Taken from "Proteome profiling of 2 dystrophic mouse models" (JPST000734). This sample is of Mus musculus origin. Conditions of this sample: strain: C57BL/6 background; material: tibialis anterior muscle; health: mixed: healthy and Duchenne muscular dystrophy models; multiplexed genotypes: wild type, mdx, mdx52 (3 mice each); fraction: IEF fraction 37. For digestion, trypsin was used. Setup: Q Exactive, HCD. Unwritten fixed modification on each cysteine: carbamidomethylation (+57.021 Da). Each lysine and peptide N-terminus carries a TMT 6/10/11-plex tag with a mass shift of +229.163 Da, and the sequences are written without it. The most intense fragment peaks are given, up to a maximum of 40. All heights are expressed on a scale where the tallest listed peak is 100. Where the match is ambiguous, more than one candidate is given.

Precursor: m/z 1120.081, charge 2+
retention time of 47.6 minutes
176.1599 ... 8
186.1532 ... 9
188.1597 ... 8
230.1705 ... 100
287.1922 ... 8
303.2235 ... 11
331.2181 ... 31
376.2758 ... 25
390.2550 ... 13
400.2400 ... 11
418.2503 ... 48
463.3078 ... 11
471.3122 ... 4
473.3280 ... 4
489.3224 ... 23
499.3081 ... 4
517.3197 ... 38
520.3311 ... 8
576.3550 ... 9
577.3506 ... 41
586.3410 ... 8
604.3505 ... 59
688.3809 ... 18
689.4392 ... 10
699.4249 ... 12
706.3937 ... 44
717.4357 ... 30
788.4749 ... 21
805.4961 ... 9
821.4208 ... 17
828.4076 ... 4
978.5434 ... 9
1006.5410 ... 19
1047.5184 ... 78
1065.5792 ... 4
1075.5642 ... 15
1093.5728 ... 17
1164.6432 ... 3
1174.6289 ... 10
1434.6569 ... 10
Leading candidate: TSVSLAW[Dioxidation]SVPEDEGGSK
ID confidence: fairly confident, 90%
Molecular formula: C91[13C]8H157N21[15N]2O35 | Explained intensity: 93% | Bond coverage: 15 of 16 | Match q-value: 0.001 | Protein's organism: Mus musculus | Residues the ladder does not order: P10-E11
Annotated peaks:
m/z 230.1705: cleaved tag
m/z 303.2235: a1
m/z 331.2181: b1
m/z 376.2758: y1
m/z 390.2550: a2
m/z 400.2400: b2-H2O
m/z 418.2503: b2
m/z 463.3078: y2
m/z 489.3224: a3
m/z 499.3081: b3-H2O
m/z 517.3197: b3
m/z 520.3311: y3
m/z 576.3550: a4
m/z 577.3506: y4
m/z 586.3410: b4-H2O
m/z 604.3505: b4
m/z 688.3809: y5-H2O
m/z 689.4392: a5
m/z 699.4249: b5-H2O
m/z 706.3937: y5
m/z 717.4357: b5
m/z 788.4749: b6
m/z 821.4208: y6
m/z 978.5434: a7
m/z 1006.5410: b7
m/z 1047.5184: y8
m/z 1065.5792: a8
m/z 1075.5642: b8-H2O
m/z 1093.5728: b8
m/z 1174.6289: b9-H2O
m/z 1434.6569: y11-NH3